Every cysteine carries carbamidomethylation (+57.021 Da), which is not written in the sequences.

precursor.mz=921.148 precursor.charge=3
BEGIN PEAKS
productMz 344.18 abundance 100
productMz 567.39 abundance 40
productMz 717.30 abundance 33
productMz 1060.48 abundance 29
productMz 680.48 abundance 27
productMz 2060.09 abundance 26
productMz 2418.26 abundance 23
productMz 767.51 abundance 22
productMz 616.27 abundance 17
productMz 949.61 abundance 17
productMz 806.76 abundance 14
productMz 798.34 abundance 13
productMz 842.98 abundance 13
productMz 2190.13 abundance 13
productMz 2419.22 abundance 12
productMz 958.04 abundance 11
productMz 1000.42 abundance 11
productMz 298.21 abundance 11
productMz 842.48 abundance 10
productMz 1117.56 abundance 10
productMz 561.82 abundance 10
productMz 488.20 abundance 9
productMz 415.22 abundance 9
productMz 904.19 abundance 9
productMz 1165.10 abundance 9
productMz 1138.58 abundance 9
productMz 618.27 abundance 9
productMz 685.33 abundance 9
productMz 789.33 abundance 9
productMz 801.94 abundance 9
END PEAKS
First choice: ALLIGVLSSLGNYVDSVTQEESAAPVE
ID confidence: high
Mods: none
Monoisotopic mass: 2760.4069 Da
Intensity explained: 58%
Bond coverage: 8 of 26
Protein match: Phage protein (A0A6M4B7L5)
Location: 41-67
Measured neutral mass: 2760.422 Da
Order not fixed by the main ion series: A1-L3, I4-V6, S9-V17, T18-E20, E21-A23, P25-E27
Matched peaks:
298.21,b3
344.18,y3
415.22,y4
488.20,int. TQEE
567.39,b6
680.48,b7
767.51,b8
949.61,b10-H2O
1060.48,y10
2060.09,b20
2418.26,b24

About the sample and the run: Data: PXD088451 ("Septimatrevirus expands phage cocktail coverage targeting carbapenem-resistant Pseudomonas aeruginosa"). The peptides result from digestion with trypsin. The mass spectrometer was timsTOF HT.